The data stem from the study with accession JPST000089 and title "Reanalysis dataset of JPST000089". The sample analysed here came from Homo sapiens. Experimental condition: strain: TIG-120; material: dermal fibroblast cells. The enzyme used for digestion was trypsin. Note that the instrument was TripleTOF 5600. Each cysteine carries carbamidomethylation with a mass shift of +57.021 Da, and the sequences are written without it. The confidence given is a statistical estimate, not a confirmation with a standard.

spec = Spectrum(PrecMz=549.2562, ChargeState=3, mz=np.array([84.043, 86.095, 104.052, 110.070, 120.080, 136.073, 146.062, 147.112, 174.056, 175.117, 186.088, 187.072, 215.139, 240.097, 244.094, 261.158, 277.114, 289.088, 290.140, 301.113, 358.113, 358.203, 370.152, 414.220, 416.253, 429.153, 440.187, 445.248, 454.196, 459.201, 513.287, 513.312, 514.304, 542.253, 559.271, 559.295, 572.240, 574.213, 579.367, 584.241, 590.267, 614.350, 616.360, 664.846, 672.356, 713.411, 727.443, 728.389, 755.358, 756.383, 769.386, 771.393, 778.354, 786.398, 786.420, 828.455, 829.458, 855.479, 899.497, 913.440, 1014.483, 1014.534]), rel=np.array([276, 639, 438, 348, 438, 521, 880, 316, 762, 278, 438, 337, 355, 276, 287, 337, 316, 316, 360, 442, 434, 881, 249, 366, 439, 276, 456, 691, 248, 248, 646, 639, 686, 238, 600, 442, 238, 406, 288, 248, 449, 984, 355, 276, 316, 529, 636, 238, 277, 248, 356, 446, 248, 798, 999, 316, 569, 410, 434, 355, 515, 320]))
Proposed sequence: [Acetyl]-MDSAGQDINLNSPNK
Reliability: confident, 99%
Molecular formula: C66H108N20O27S
Calculated mass: 1644.7413 Da
Mass error: +3.3 ppm
Intensity explained: 33%
Bond coverage: 11 of 14
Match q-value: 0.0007
Order not shown by the fragments: S3-Q6
Ion assignments:
Imm-L/I 86.095
Imm-M 104.052
a(1) 146.062
y(1) 147.112
b(1) 174.056
y(2) 261.158
b(2) 289.088
b(3)-H2O 358.113
y(3) 358.203
b(4)-H2O 429.153
y(4) 445.248
y(5)-NH3 542.253
y(5) 559.295
y(6) 672.356
y(7)-NH3 769.386
y(7) 786.420
y(8) 899.497
y(9) 1014.534